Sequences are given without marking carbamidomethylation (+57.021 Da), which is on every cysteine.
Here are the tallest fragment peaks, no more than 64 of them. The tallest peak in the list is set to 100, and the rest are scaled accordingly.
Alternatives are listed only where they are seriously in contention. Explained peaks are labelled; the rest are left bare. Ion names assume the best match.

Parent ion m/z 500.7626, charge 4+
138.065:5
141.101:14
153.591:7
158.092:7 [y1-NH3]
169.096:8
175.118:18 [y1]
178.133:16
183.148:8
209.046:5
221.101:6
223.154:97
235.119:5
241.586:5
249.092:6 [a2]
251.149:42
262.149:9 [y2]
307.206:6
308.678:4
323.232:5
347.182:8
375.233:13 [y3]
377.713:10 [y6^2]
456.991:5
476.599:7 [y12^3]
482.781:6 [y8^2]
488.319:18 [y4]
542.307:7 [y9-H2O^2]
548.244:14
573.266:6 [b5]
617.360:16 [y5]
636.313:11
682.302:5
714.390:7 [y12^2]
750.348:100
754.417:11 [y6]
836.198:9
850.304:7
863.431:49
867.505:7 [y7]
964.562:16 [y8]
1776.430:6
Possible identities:
1) M(ox)EKPAPTQHPIHELLSR | almost certain
Modifications: oxidation on M1
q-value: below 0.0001
Protein match: Nitroreductase (NITMOv2_0027, A0A0K2G684)
Neutral mass: 1999.021 Da
Stretches of unproven order: M1-A5, P6-H9

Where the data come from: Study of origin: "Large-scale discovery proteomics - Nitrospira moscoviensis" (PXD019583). The biological material was derived from Nitrospira moscoviensis. Conditions of this sample: run type: fraction series; strain: M-1; genome: NZ_CP011801.1; material: cells; medium: NOB mineral salts medium with nitrite; setting: membrane bioreactor, steady state; extract: soluble protein fraction, high pH reversed-phase fractionated; fraction: high pH fraction 6. Digestion protease: trypsin. The peptides were measured on Q Exactive.